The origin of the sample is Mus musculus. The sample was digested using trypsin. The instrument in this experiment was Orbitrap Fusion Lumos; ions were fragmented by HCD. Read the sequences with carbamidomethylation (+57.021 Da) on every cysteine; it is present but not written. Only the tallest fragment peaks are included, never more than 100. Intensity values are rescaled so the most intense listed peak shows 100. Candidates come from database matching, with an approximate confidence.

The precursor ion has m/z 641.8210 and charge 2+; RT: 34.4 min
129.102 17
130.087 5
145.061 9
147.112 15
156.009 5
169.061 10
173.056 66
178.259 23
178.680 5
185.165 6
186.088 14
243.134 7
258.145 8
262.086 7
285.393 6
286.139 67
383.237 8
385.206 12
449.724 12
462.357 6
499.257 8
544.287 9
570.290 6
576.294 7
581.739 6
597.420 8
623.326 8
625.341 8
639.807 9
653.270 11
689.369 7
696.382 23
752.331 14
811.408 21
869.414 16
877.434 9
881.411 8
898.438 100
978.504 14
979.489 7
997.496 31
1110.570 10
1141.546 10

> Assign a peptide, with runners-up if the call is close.
(carb)-ELVSDANQHVK, probability 90%

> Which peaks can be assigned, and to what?
129.10 [y1-H2O+]; 130.09 [y1-NH3+]; 145.06 [a1+]; 147.11 [y1+]; 173.06 [b1+]; 186.09 [int. AN]; 258.15 [a2+]; 286.14 [b2+]; 383.24 [y3+]; 385.21 [b3+]; 449.72 [y8++]; 499.26 [y9++]; 625.34 [y5+]; 696.38 [y6+]; 811.41 [y7+]; 881.41 [y8-NH3+]; 898.44 [y8+]; 979.49 [y9-H2O+]; 997.50 [y9+]; 1110.57 [y10+]

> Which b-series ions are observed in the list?
b1, b2 and b3.

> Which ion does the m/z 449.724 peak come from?
m/z 449.724 is labelled y8++, which refers to the last 8 residues (SDANQHVK), charge 2+.

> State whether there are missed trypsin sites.
Zero missed sites.

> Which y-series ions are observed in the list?
y1, y3, y5, y6, y7, y8, y9 and y10.